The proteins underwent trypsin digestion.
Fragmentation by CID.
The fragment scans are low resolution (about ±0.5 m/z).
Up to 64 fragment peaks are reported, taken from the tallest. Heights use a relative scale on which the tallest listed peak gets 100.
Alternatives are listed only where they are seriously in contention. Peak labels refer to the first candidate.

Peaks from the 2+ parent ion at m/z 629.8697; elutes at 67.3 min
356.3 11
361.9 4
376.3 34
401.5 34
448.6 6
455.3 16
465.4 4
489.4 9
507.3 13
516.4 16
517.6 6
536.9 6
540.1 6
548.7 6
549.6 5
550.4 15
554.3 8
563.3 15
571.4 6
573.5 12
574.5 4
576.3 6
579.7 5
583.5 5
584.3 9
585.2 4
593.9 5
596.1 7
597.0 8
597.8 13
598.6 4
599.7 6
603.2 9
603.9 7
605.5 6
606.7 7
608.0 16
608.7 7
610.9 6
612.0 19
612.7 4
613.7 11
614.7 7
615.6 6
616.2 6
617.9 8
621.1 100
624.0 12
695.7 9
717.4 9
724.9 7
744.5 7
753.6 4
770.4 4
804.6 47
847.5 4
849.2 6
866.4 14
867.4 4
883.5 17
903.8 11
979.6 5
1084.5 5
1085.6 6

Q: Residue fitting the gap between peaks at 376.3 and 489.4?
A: The gap amounts to 113.1; the matching residue is leucine or isoleucine (L/I) at residue mass 113.1.

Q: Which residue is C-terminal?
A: Lysine, symbol K.

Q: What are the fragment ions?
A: 376.3 y1; 489.4 y2; 717.4 y4; 804.6 y5; 516.4 y7++; 573.5 y8++; 356.3 b3; 455.3 b4; 770.4 b7; 883.5 b8; 507.3 y7-H2O++; 866.4 b8-NH3; 621.1 prec-H2O++; 867.4 b8-NH3 13C

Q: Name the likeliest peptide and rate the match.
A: LNQVSNNIK[+229.1629]
Certainty: confident, 99%
Alternative assignments: nothing close

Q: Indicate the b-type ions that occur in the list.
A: b3, b4, b7 and b8.

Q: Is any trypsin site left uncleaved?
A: Missed cleavages: none.

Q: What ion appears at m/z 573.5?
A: m/z 573.5: y8++, the last 8 residues (NQVSNNIK), charge 2+.